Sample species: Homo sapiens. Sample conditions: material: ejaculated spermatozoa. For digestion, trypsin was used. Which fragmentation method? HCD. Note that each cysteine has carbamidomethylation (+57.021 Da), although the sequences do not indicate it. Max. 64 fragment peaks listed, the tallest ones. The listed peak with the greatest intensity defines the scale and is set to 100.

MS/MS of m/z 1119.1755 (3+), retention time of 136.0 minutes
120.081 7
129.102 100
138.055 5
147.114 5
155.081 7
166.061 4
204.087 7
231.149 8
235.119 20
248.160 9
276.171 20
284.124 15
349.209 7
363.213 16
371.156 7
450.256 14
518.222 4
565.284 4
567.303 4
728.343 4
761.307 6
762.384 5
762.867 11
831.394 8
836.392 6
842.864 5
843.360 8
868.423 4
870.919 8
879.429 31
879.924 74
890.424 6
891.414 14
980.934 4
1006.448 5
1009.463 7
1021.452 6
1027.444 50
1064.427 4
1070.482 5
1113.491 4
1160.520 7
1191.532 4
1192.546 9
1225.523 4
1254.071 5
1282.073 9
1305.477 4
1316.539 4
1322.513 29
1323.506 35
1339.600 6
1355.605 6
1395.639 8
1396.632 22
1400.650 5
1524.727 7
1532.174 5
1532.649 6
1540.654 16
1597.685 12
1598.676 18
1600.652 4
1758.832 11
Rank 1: FKPGESFGGETSNSGDPHKGFSVDYYN[Deamidated]TTTK
Confidence: confident, 99%
Modifications: deamidation on N27
Molecular formula: C148H211N37O53
Precursor mass error: +2.8 ppm
Protein: A-kinase anchor protein 3 (AKAP3, O75969)
Observed mass: 3354.505 Da
Fragment matches:
* 120.08 = immonium F
* 129.10 = y1-H2O
* 147.11 = y1
* 155.08 = int PG
* 235.12 = int PH
* 248.16 = y2
* 276.17 = b2
* 284.12 = int PGE
* 349.21 = y3
* 363.21 = int PHK
* 371.16 = int PGES
* 450.26 = y4
* 518.22 = int PGESF
* 565.28 = y5
* 567.30 = int PHKGF
* 728.34 = y6
* 762.87 = y13++
* 831.39 = y14++
* 870.92 = y15-H2O++
* 879.92 = y15++
* 891.41 = y7
* 1006.45 = y8
* 1009.46 = y18++
* 1113.49 = prec-NH3+++
* 1160.52 = y21++
* 1192.55 = y10
* 1282.07 = y24++
* 1339.60 = y11
* 1355.61 = y25++
* 1396.63 = y12
* 1524.73 = y13
* 1532.17 = y29-NH3++
* 1540.65 = y29++
* 1597.69 = b16
* 1598.68 = b16 isotope
* 1758.83 = y15